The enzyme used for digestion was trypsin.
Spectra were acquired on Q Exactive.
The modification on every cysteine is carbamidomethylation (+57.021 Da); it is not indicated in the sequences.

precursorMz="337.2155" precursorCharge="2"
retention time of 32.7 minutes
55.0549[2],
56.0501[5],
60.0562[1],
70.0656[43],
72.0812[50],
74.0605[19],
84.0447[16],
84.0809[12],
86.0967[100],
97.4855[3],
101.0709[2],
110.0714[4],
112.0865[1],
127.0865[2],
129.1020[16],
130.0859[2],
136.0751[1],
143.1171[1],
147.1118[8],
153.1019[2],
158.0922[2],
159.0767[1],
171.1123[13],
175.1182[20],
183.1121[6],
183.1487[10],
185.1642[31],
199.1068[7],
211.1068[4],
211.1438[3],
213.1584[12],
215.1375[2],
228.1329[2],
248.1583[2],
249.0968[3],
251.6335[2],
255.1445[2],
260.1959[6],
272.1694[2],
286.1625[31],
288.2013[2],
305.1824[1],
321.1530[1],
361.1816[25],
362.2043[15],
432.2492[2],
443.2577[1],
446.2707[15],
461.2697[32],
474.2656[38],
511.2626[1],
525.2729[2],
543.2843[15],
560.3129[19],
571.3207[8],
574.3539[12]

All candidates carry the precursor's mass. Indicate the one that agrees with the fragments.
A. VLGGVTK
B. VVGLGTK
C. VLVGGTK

C

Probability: 0.99
Annotated peaks: 72.0812: imm. V | 74.0605: imm. T | 84.0809: imm. K-NH3 | 86.0967: imm. L/I | 129.1020: y1-H2O | 130.0859: y1-NH3 | 147.1118: y1 | 159.0767: int. GT | 185.1642: a2 | 213.1584: b2 | 248.1583: y2 | 305.1824: y3 | 362.2043: y4 | 443.2577: y5-H2O | 461.2697: y5 | 574.3539: y6